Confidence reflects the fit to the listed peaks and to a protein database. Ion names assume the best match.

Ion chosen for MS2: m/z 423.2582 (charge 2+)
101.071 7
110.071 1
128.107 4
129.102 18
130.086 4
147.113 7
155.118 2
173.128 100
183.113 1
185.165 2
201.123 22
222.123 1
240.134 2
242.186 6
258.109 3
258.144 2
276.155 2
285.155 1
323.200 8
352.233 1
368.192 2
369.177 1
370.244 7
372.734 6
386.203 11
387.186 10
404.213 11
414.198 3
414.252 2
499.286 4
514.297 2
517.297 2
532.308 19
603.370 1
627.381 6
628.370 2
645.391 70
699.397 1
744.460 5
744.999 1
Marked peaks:
y1 +K: 147.113
y2 +E: 276.155
y3 +Q: 404.213
y4 +K: 532.308
y5 +L: 645.391
y5^2+: 323.200
y6 +V: 744.460
y6^2+: 372.734
b2 +TV: 201.123
b6: 699.397
y1-H2O: 129.102
y1-NH3: 130.086
y2-H2O: 258.144
y3-H2O: 386.203
y3-NH3: 387.186
y4-H2O: 514.297
y5-H2O: 627.381
y5-NH3: 628.370
b2-H2O: 183.113
a2: 173.128
prec-H2O^2+: 414.252
LK internal: 242.186
QE internal: 258.109
LKQ internal: 370.244
LKQE internal: 499.286
Q immonium: 101.071
Top candidate: TVLKQEK
P(correct): 0.99
PTMs: none
Theoretical neutral mass: 844.5018 Da
Share of listed intensity explained: 93%
Backbone bonds with an ion: 6 of 6
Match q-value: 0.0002
Protein: Superkiller complex protein 3 (SKIC3, Q6PGP7)
Taxon: Homo sapiens

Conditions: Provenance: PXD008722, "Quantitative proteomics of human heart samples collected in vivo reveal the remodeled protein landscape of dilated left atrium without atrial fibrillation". The sample comes from Homo sapiens. The sample: material: right atrium biopsy; clinical group: mitral valve regurgitation; fraction: 12. Digestion of the proteins employed trypsin. These are HCD spectra acquired on Q Exactive.